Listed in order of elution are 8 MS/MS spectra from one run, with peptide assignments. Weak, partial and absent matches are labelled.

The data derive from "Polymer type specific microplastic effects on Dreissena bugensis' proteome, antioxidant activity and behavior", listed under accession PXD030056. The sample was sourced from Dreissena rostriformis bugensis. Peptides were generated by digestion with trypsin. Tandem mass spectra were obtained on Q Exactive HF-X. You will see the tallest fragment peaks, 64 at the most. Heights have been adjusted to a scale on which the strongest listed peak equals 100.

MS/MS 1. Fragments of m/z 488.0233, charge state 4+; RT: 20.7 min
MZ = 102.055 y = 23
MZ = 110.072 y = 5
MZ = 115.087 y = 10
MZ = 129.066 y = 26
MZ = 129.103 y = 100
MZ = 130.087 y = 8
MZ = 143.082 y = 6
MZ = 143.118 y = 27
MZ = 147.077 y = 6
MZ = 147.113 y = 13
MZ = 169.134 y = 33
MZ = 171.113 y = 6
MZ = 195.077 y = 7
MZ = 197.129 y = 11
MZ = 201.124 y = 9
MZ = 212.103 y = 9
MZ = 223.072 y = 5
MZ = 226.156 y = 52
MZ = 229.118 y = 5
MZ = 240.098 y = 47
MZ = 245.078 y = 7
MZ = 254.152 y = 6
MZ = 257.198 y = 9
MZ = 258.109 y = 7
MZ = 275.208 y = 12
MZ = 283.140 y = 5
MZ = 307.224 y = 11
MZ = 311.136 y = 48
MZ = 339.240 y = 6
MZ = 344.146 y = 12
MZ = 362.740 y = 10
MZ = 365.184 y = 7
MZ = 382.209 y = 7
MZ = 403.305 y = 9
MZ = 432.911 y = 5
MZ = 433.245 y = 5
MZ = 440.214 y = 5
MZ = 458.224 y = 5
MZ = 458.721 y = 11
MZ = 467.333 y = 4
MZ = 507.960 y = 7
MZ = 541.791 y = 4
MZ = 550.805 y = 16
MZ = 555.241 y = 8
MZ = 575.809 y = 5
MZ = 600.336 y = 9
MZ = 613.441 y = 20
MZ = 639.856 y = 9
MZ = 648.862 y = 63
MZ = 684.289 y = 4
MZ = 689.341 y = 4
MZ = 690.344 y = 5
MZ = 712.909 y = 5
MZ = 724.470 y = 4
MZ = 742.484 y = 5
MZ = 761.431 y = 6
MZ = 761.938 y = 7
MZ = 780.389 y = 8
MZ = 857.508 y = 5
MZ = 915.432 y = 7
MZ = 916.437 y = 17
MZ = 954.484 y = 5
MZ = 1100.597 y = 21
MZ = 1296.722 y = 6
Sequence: EQAVPKPVGGEDEPVK(+14.02)KK
Estimated confidence: tentative
Peak annotations: 102.06 = a1; 129.10 = y1-H2O; 130.09 = y1-NH3; 143.12 = internal AV-CO; 147.11 = y1; 169.13 = internal VP-CO; 171.11 = internal AV; 197.13 = internal VP; 226.16 = internal PK; 240.10 = b2-H2O; 245.08 = internal ED; 254.15 = internal PVG; 257.20 = y2-H2O; 258.11 = b2; 275.21 = y2; 307.22 = y5^2+; 311.14 = b3-H2O; 339.24 = internal PVK(+14.02); 362.74 = y6-H2O^2+; 432.91 = y12^3+; 433.25 = y12^3+ 13C; 440.21 = internal PVGGE; 467.33 = internal PVK(+14.02)K; 507.96 = y14^3+; 541.79 = y10-H2O^2+; 550.81 = y10^2+; 555.24 = internal PVGGED; 600.34 = y11^2+; 613.44 = y5; 639.86 = y12-H2O^2+; 648.86 = y12^2+; 712.91 = y13^2+; 724.47 = y6-H2O; 742.48 = y6; 761.43 = y14^2+; 761.94 = y14^2+ 13C; 857.51 = y7; 1100.60 = y10; 1296.72 = y12

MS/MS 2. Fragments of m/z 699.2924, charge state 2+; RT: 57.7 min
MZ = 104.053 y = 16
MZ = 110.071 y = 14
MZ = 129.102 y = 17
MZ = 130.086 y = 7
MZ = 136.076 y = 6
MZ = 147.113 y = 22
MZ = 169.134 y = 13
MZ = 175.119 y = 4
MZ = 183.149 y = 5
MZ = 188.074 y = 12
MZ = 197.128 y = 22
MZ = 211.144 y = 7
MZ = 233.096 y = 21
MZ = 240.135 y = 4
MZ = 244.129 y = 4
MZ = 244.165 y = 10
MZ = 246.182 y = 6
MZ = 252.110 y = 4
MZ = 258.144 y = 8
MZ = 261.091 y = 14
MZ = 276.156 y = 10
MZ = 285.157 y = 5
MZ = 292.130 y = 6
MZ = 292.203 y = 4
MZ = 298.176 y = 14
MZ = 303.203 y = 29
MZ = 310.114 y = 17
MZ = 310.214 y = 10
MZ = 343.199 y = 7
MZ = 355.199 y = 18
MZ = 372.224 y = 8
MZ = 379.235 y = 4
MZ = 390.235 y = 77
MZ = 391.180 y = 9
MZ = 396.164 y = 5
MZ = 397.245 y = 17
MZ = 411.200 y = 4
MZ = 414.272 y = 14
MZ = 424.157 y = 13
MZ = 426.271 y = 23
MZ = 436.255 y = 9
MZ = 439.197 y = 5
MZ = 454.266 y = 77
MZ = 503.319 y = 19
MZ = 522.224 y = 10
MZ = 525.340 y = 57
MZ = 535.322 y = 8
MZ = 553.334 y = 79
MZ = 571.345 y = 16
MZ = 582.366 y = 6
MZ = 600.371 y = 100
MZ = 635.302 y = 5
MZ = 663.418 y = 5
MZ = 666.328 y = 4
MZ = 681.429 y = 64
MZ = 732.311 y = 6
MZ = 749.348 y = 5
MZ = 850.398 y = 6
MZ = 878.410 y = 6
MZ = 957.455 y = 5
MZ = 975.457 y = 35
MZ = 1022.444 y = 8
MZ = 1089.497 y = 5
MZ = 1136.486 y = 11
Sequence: MENGDTNLMDEK selected as M+1
Estimated confidence: fairly confident
Modifications: none; Elemental formula: C54H89N15O24S2; Theoretical neutral mass: 1395.5646 Da; Order taken from the database: M1-E2, G4-D5
Peak annotations: 104.05 = imm(M); 129.10 = y1-H2O; 130.09 = y1-NH3; 147.11 = y1; 233.10 = a2; 258.14 = y2-H2O; 261.09 = b2; 276.16 = y2; 391.18 = y3; 522.22 = y4; 635.30 = y5; 749.35 = y6; 850.40 = y7; 1022.44 = y9; 1136.49 = y10

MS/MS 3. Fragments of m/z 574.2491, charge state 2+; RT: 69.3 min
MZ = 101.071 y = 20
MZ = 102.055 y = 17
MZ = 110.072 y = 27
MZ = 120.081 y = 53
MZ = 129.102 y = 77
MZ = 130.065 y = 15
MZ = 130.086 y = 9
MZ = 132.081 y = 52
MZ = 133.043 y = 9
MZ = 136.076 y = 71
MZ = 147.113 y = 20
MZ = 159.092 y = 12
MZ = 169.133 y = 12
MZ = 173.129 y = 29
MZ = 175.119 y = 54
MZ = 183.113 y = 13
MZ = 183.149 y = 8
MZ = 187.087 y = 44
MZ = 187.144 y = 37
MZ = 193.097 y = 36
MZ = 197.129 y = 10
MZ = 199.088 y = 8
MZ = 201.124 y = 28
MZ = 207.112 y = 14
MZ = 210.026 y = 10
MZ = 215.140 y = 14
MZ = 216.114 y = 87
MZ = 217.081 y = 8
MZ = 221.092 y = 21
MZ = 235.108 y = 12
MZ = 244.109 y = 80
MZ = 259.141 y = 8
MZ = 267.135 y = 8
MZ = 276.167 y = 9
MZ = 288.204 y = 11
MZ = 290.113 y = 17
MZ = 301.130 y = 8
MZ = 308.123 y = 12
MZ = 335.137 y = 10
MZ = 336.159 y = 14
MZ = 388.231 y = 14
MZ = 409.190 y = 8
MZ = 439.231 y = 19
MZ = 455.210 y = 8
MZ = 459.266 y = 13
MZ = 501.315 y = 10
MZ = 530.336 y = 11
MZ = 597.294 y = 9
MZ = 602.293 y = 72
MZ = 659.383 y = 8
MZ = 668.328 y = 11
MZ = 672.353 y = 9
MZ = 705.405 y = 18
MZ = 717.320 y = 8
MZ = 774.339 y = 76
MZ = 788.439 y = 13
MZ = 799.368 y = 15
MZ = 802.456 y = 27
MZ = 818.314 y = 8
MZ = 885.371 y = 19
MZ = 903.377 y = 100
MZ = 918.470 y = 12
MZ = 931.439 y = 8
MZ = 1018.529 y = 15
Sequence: GWEGDYYTR selected as M+1
Estimated confidence: confident
Modifications: none; Elemental formula: C52H67N13O17; Theoretical neutral mass: 1145.4778 Da; Order taken from the database: G1-W2
Peak annotations: 102.06 = imm(E); 136.08 = imm(Y); 159.09 = imm(W); 175.12 = y1; 216.11 = a2; 244.11 = b2; 259.14 = y2-NH3; 276.17 = y2; 439.23 = y3; 602.29 = y4; 717.32 = y5; 774.34 = y6; 885.37 = y7-H2O; 903.38 = y7

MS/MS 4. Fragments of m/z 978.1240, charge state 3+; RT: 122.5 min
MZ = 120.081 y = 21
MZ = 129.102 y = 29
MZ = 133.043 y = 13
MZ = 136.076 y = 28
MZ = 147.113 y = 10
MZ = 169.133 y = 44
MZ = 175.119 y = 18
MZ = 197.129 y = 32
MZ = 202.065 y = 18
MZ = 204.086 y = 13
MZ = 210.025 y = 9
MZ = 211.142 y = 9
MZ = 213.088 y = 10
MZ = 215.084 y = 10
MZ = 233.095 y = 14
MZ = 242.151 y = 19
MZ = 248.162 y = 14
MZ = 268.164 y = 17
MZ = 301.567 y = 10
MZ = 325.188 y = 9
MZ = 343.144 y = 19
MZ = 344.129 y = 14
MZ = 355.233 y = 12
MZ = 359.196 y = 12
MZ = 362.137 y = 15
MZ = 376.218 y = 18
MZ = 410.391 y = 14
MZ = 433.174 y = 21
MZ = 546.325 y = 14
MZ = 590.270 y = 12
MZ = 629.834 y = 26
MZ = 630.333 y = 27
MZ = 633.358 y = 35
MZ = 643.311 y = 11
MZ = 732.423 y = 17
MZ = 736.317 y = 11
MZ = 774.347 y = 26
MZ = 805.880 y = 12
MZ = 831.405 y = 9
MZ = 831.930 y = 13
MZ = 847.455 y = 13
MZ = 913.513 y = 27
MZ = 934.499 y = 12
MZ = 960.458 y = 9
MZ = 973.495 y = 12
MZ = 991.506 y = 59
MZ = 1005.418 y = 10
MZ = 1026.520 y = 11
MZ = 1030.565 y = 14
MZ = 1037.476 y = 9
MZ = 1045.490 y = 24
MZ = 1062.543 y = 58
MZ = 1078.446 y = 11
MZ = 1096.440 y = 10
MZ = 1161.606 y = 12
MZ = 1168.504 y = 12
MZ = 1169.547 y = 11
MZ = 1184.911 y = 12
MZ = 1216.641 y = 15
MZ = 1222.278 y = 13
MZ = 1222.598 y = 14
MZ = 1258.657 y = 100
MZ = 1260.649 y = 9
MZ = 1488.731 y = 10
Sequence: MTEAPLM(+15.99)C(+57.02)AYC(+57.02)VTEPVAGSDVSGIQTK selected as M+1
Estimated confidence: fairly confident
Modifications: oxidation on M7, carbamidomethylation on C8 and carbamidomethylation on C11; Elemental formula: C122H199N31O44S4; Theoretical neutral mass: 2930.3170 Da; Order taken from the database: M1-T2, P5-L6, M7-E14, G18-S19, G23-I24
Peak annotations: 129.10 = y1-H2O; 133.04 = imm(C(cam)); 136.08 = imm(Y); 147.11 = y1; 169.13 = internal PV-CO; 197.13 = internal PV; 211.14 = internal PL; 215.08 = b2-H2O; 233.10 = b2; 242.15 = internal IQ; 248.16 = y2; 268.16 = internal PVA; 325.19 = internal PVAG; 344.13 = b3-H2O; 359.20 = y3-NH3; 362.14 = b3; 376.22 = y3; 433.17 = b4; 546.33 = y5; 629.83 = y13^2+; 630.33 = y13^2+ 13C; 633.36 = y6; 643.31 = b6; 732.42 = y7; 847.46 = y8; 973.50 = y10-H2O; 991.51 = y10; 1062.54 = y11; 1161.61 = y12; 1258.66 = y13

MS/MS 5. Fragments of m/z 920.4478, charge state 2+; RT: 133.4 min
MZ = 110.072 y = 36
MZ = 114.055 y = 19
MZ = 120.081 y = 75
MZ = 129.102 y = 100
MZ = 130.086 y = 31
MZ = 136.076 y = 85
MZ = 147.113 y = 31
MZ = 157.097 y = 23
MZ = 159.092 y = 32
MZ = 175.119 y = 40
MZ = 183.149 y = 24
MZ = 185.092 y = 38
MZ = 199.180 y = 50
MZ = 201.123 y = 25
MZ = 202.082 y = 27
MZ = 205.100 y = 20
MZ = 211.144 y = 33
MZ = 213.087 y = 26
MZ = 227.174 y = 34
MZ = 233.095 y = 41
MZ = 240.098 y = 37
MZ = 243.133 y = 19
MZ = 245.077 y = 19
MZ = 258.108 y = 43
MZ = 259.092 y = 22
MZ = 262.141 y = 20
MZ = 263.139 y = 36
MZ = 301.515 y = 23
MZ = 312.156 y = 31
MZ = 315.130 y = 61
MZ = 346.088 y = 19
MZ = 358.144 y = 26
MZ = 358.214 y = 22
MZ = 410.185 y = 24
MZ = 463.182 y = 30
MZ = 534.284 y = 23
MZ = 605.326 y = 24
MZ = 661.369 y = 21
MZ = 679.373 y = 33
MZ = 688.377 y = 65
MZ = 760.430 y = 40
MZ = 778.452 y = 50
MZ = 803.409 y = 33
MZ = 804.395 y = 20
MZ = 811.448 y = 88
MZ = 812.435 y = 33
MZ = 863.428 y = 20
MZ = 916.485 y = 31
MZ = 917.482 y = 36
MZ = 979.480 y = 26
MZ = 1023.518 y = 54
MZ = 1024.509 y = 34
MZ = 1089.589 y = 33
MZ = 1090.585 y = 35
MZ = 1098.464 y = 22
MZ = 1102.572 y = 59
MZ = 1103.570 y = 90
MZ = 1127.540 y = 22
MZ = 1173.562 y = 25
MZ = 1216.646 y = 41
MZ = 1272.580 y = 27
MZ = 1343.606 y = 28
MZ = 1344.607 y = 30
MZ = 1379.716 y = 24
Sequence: none found

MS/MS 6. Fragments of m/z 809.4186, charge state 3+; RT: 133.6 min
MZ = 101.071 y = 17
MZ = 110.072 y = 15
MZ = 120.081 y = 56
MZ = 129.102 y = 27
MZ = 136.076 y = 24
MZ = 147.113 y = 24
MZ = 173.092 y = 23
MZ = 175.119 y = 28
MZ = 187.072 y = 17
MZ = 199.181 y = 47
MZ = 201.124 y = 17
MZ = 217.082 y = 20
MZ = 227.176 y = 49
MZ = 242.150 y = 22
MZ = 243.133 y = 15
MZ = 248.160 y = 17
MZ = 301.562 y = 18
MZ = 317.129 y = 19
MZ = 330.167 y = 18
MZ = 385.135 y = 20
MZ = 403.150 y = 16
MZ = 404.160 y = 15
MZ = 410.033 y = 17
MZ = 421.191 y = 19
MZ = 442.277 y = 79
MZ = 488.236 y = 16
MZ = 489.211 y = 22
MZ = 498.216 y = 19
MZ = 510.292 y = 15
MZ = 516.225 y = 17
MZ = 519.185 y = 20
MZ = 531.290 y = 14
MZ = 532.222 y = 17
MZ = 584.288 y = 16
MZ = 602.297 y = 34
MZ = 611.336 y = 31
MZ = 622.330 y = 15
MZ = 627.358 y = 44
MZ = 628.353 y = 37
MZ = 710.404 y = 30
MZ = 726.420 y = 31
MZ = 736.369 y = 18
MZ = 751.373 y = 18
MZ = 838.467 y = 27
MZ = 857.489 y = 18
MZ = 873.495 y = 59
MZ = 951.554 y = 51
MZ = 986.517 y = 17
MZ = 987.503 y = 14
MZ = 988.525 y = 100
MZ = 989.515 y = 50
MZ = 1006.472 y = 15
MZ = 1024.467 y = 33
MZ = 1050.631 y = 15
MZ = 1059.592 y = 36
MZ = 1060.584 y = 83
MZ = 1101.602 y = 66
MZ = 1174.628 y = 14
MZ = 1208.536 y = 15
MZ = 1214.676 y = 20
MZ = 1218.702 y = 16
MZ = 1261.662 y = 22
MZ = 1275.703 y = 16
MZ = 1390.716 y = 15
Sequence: TAMGQIPM(+15.99)GFTGPAVLQVTYVTK
Estimated confidence: fairly confident
Not ruled out: TAMGQIP(+15.99)MGFTGPAVLQVTYVTK (doubtful)
Localization is not certain.
Modifications: oxidation on M8; Elemental formula: C109H176N26O32S2; Theoretical neutral mass: 2425.2385 Da; Precursor error: -1.9 ppm; Cleavage: one end was not made by the enzyme; Order taken from the database: T1-A2, M3-Q5, P7-G12, P13-A14, Y20-V21
Peak annotations, assuming the first: 101.07 = imm(Q); 120.08 = imm(F); 129.10 = y1-H2O; 136.08 = imm(Y); 147.11 = y1; 173.09 = b2; 248.16 = y2; 317.13 = internal MGQ; 489.21 = b5; 510.29 = y4; 584.29 = b6-H2O; 602.30 = b6; 611.34 = y5; 710.40 = y6; 838.47 = y7; 951.55 = y8; 1050.63 = y9; 1208.54 = b12; 1218.70 = y11

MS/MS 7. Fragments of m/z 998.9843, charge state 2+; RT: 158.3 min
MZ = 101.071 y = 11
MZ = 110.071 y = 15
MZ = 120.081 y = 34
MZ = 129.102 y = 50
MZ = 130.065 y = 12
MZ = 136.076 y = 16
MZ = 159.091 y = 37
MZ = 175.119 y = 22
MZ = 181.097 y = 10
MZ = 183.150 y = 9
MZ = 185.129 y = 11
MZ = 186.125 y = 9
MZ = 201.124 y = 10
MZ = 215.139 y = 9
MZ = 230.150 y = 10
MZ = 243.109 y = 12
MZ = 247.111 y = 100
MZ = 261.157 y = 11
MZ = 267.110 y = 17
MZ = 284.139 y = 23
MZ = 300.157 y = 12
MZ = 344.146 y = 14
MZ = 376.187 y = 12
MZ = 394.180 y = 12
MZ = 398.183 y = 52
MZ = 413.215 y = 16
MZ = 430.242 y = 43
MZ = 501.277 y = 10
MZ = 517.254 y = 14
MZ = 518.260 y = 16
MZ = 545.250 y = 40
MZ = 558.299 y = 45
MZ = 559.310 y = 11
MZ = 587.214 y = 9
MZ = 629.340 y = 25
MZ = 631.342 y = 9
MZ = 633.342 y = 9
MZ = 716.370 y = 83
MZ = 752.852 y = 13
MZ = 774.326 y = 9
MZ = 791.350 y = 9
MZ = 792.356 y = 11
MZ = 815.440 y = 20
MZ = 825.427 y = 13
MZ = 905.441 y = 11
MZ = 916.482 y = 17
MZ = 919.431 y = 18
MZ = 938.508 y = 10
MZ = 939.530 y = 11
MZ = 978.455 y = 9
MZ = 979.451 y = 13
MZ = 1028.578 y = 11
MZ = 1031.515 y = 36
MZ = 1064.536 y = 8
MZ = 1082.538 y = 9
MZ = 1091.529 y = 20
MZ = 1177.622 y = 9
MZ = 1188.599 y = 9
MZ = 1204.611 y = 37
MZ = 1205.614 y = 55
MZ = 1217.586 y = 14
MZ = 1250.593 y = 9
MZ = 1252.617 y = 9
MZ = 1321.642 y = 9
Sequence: IDDFSETC(+57.02)PLLELMANK selected as M+1
Estimated confidence: doubtful
Not ruled out: IAM(+15.99)TEKEFDGQLESARR (doubtful)
The fragments do not clearly separate these candidates.
Peak annotations, assuming the first: 120.08 = imm(F); 129.10 = y1-H2O; 201.12 = a2; 261.16 = y2; 344.15 = b3; 1028.58 = y9; 1188.60 = y10

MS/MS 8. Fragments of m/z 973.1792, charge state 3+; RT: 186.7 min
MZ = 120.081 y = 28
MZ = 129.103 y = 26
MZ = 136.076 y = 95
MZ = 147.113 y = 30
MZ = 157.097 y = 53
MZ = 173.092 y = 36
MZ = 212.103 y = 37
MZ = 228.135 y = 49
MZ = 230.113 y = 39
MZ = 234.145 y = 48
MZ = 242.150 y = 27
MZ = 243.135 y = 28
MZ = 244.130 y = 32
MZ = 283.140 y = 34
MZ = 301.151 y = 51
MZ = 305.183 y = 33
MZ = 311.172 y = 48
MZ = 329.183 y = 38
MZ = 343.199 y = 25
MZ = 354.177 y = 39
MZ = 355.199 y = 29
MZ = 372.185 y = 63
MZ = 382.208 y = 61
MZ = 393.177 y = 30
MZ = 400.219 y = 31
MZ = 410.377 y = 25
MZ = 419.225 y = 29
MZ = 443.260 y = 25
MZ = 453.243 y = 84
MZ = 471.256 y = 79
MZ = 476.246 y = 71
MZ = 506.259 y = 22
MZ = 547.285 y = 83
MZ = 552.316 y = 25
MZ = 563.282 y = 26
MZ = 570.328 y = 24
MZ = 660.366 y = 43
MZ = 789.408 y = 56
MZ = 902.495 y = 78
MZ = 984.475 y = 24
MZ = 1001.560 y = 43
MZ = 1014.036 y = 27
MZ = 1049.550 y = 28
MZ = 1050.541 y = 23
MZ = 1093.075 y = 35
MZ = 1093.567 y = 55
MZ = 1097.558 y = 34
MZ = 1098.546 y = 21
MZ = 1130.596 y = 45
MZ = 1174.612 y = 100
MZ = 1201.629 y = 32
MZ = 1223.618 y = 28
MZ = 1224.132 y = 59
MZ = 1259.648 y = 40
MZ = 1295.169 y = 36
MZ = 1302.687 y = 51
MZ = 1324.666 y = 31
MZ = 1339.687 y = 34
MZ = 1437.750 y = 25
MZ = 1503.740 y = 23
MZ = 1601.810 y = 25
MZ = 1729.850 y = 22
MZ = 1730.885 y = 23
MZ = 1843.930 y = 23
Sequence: VGATAAVYSAAILEYLTAEVLELAGNASK with a sodium ion in place of a proton (+21.982 Da); the site is not settled
Estimated confidence: fairly confident
Peak annotations: 129.10 = a2; 136.08 = imm(Y); 147.11 = y1; 157.10 = b2; 173.09 = internal AT; 228.14 = b3; 230.11 = y5-NH3^2+; 234.15 = y2; 242.15 = internal AAV; 243.14 = internal LE; 244.13 = internal ATA; 301.15 = internal GATA; 305.18 = y3; 311.17 = b4-H2O; 329.18 = b4; 343.20 = internal TAAV; 382.21 = b5-H2O; 393.18 = internal YSAA; 400.22 = b5; 419.23 = y4; 443.26 = a6; 453.24 = b6-H2O; 471.26 = b6; 476.25 = y5; 547.29 = y6; 552.32 = b7-H2O; 570.33 = b7; 660.37 = y7; 789.41 = y8; 902.50 = y9; 1001.56 = y10; 1014.04 = y19^2+; 1049.55 = y20^2+; 1093.08 = y21^2+; 1130.60 = y11; 1174.61 = y22^2+; 1201.63 = y12; 1224.13 = y23^2+; 1259.65 = y24^2+; 1295.17 = y25^2+; 1302.69 = y13; 1339.69 = b14; 1729.85 = y16